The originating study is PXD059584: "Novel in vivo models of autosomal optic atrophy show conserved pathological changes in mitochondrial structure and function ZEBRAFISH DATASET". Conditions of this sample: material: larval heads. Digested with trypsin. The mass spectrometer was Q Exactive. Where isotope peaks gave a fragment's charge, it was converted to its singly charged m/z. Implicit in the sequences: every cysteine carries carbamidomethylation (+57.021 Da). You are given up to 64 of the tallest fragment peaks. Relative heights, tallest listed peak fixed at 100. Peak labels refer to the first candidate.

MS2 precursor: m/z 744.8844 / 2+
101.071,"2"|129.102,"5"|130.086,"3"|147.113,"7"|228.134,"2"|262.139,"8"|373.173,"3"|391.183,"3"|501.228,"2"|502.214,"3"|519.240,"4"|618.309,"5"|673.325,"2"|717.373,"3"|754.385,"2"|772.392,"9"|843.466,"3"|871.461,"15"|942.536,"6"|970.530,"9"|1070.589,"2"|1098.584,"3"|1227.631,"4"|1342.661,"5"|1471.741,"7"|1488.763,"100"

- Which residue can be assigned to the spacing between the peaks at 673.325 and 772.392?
  The spacing of 99.067 matches valine (V), whose residue mass is 99.068.

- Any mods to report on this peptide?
  No, there is none to report.

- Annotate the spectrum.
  {"y1": 147.113, "y2": 262.139, "y3": 391.183, "y4": 519.240, "y5": 618.309, "y6": 717.373, "b6": 673.325, "b7": 772.392, "b8": 871.461, "b9": 970.530, "b10": 1098.584, "b11": 1227.631, "b12": 1342.661, "y1-18": 129.102, "y1-17": 130.086, "y3-18": 373.173, "y4-18": 501.228, "y4-17": 502.214, "b7-18": 754.385, "a8": 843.466, "a9": 942.536, "a10": 1070.589, "prec": 1488.763, "internal VQ": 228.134, "immonium Q": 101.071}

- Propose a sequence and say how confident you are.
  REATNTVVVQEDK
Probability correct: 99%